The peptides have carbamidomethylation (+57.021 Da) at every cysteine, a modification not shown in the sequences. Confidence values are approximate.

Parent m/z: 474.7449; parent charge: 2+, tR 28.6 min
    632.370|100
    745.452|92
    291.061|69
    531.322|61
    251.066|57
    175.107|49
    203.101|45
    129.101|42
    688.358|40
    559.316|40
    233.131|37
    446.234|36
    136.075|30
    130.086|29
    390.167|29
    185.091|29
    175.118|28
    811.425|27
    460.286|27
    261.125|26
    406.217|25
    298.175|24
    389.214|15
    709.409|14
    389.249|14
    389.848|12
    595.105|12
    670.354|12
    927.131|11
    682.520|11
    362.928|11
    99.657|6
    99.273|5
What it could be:
- M(ox)LEIGVDR 99%
PTMs: oxidation on M1
Molecular formula: C39H69N11O14S
Precursor error: +0.7 ppm
Matched intensity: 25%
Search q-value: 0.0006
Precursor neutral mass: 947.475 Da
Peak labels:
175.118,y1
389.214,y3
446.234,y4
559.316,y5
688.358,y6
261.125,b2
390.167,b3
670.354,y6-H2O
233.131,a2
Another precursor seems to contribute: TTLTAALTR (2+), giving b2 203.101, y3 389.249, y4 460.286, y5 531.322, y6 632.370, y7 745.452

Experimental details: The material is from Mycolicibacterium smegmatis. Recorded for this sample: material: cells; genotype: CarD-FLAG; treatment: anhydrotetracycline induction; dose: 1 ng/mL anhydrotetracycline; time: stationary phase (24 h); medium: Middlebrook 7H9 with 0.2% glycerol and 0.05% Tween 80; extract: anti-FLAG immunoprecipitation eluate. The peptides come from proteins digested with trypsin. Peptides were fragmented with HCD and the spectra were recorded on Orbitrap Fusion Lumos.